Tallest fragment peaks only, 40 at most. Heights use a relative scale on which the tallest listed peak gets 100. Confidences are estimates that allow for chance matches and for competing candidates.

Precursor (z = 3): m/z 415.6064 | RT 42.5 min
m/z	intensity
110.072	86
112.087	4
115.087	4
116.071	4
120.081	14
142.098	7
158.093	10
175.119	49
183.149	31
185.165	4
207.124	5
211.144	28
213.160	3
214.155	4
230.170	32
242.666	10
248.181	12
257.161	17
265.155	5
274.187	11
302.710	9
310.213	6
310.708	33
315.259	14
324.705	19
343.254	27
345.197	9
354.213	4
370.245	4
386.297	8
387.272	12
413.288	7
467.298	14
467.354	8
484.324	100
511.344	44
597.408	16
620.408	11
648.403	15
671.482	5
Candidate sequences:
  (tmt)-LAPHLPIVR: 0.99
Modified residues: a TMT 6/10/11-plex tag on the N-terminus | Elemental formula: C56[13C]4H102N15[15N]O12 | Error: +0.5 ppm | Explained intensity: 82% | Measured neutral mass: 1243.797 Da | Stretches of unproven order: A2-P3
Labelled peaks: y1 (175.119), y2 (274.187), y3 (387.272), y4 (484.324), y4 2+ (242.666), y5 (597.408), b1 (343.254), b3 (511.344), b4 (648.403), b4 2+ (324.705), y1-NH3 (158.093), y2-NH3 (257.161), y3-NH3 (370.245), y4-NH3 (467.298), a1 (315.259), a2 (386.297), a4 (620.408), int. LP-CO (183.149), int. IV-CO (185.165), int. LP (211.144), int. IV (213.160), int. PIV (310.213), immonium H (110.072), immonium R-NH3 (112.087), tag ion (230.170)

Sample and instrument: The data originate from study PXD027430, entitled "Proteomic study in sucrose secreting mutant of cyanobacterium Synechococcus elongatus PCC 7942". Sample source (organism): Synechococcus elongatus PCC 7942 = FACHB-805. Sample conditions: strain: PCC 7942. The digestion used trypsin. Acquisition was done on Q Exactive HF.